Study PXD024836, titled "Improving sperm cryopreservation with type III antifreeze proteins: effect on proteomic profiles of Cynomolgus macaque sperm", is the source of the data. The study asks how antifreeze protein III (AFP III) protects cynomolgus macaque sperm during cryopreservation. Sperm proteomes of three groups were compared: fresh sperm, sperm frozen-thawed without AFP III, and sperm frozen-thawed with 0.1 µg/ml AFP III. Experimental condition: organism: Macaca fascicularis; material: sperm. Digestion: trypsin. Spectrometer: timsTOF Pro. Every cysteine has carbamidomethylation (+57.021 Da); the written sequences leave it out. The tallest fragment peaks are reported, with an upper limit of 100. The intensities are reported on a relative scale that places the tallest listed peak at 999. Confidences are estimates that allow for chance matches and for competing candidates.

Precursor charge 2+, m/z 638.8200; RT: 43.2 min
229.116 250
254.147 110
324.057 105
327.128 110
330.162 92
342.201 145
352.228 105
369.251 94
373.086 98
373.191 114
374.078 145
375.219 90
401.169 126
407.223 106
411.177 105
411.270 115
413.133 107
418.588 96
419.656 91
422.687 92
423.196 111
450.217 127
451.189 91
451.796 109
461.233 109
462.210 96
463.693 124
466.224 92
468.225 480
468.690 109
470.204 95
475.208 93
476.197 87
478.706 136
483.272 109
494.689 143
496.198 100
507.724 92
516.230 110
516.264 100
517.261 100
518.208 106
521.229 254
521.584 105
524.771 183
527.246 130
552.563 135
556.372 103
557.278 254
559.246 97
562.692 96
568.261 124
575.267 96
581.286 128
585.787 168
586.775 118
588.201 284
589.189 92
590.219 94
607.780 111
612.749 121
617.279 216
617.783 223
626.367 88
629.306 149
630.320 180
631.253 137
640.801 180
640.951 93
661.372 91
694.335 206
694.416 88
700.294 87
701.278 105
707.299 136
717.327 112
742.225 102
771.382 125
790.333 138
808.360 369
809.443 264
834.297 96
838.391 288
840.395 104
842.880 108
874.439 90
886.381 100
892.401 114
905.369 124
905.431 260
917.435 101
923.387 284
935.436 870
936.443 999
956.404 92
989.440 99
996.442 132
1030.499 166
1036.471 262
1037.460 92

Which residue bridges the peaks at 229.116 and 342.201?
The residue matching the gap of 113.085 is leucine or isoleucine (L/I), residue mass 113.084.

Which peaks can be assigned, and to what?
y4 557.278; y5 694.335; y7 838.391; y8 935.436; y8++ 468.225; y9++ 524.771; b2 229.116; b3 342.201; y8-H2O 917.435; y9-H2O 1030.499; y9-NH3++ 516.264; parent-NH3++ 630.320; internal HLC 411.177; internal PSGHHL 629.306; y8 M+1 936.443

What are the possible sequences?
- VELPSGHHLCK 0.99